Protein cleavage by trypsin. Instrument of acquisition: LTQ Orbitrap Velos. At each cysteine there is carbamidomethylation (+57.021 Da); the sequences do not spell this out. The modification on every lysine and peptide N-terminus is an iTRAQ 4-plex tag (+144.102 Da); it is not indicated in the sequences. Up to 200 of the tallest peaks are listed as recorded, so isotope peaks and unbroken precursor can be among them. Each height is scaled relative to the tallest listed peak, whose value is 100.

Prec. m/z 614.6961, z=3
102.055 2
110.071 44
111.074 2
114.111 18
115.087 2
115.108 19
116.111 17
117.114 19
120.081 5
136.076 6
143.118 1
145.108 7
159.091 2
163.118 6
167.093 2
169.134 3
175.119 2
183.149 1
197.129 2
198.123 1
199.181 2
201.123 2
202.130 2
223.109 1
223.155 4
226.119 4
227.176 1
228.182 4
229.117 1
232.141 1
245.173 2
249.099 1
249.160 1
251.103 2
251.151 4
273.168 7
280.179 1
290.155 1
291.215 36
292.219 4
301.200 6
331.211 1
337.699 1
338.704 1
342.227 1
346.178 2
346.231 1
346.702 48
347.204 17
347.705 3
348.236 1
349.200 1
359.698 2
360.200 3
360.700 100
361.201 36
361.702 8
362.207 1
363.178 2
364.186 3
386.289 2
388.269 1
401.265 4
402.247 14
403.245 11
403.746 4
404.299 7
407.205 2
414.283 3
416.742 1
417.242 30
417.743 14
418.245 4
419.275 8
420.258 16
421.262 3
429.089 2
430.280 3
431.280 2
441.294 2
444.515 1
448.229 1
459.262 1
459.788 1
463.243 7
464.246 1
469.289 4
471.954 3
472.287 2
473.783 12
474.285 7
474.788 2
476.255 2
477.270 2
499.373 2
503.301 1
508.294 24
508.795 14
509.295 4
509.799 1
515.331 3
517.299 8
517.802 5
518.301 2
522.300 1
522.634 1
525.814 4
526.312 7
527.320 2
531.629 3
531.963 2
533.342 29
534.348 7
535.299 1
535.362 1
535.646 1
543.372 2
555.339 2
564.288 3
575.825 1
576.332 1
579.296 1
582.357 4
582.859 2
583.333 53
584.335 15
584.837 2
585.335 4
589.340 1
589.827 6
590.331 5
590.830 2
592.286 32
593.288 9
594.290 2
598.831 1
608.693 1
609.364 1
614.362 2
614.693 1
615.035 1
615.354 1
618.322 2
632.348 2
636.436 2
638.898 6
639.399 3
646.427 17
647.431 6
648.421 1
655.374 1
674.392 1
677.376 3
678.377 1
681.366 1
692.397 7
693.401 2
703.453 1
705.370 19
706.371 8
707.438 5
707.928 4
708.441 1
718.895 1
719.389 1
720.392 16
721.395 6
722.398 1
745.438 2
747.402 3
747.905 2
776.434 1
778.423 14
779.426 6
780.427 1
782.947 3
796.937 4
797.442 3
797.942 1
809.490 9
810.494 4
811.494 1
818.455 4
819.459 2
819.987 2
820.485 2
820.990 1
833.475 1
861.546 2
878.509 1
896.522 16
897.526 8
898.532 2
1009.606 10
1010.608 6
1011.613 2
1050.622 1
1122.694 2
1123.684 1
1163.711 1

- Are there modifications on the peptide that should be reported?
  No modifications to list.

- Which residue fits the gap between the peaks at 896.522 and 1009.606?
  The spacing of 113.084 matches leucine or isoleucine (L/I), whose residue mass is 113.084.

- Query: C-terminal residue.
  It is lysine (K).

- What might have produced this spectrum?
  GAPVGGHILSYLLEK
ID confidence: secure, 99%
Competing matches: none close

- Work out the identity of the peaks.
  102.055 = immonium E, 110.071 = immonium H, 111.074 = immonium H isotope, 114.111 = reporter, 115.108 = reporter, 116.111 = reporter, 117.114 = reporter, 136.076 = immonium Y, 145.108 = tag ion, 169.134 = internal-PV-CO, 197.129 = internal-PV, 199.181 = internal-IL-CO, 201.123 = internal-LS, 202.130 = b1, 223.109 = internal-SY-CO, 223.155 = internal-HI-CO, 227.176 = internal-IL, 245.173 = a2, 251.103 = internal-SY, 251.151 = internal-HI, 273.168 = b2, 291.215 = y1, 292.219 = y1 isotope, 342.227 = a3, 346.178 = internal-LSY-H2O, 360.700 = b7^2, 361.201 = b7^2 isotope, 361.702 = b7^2 2nd isotope, 362.207 = b7^2 3rd isotope, 364.186 = internal-LSY, 402.247 = y2-H2O, 417.242 = b8^2, 417.743 = b8^2 isotope, 418.245 = b8^2 2nd isotope, 420.258 = y2, 421.262 = y2 isotope, 441.294 = a4, 448.229 = internal-PVGGH, 469.289 = b4, 473.783 = b9^2, 474.285 = b9^2 isotope, 474.788 = b9^2 2nd isotope, 477.270 = internal-ILSY, 515.331 = y3-H2O, 517.299 = b10^2, 517.802 = b10^2 isotope, 518.301 = b10^2 2nd isotope, 526.312 = b5, 527.320 = b5 isotope, 533.342 = y3, 534.348 = y3 isotope, 555.339 = a6, 583.333 = b6, 584.335 = b6 isotope, 585.335 = b6 2nd isotope, 589.827 = b11-H2O^2, 590.331 = b11-H2O^2 isotope, 590.830 = b11-H2O^2 2nd isotope, 598.831 = b11^2, 608.693 = precursor-H2O^3, 614.693 = precursor^3, 646.427 = y4, 647.431 = y4 isotope, 655.374 = b12^2, 692.397 = a7, 693.401 = a7 isotope, 720.392 = b7, 721.395 = b7 isotope, 722.398 = b7 2nd isotope, 776.434 = b14^2, 809.490 = y5, 810.494 = y5 isotope, 811.494 = y5 2nd isotope, 833.475 = b8, 878.509 = y6-H2O, 896.522 = y6, 897.526 = y6 isotope, 898.532 = y6 2nd isotope, 1009.606 = y7, 1010.608 = y7 isotope, 1011.613 = y7 2nd isotope, 1122.694 = y8

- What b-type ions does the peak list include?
  b1, b2, b4, b5, b6, b7, b8, b9, b10, b11, b12 and b14.

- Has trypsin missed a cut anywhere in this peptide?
  Missed sites: 0.

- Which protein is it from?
  Unconventional myosin-Ic (MYO1C, O00159), residues 210 to 224.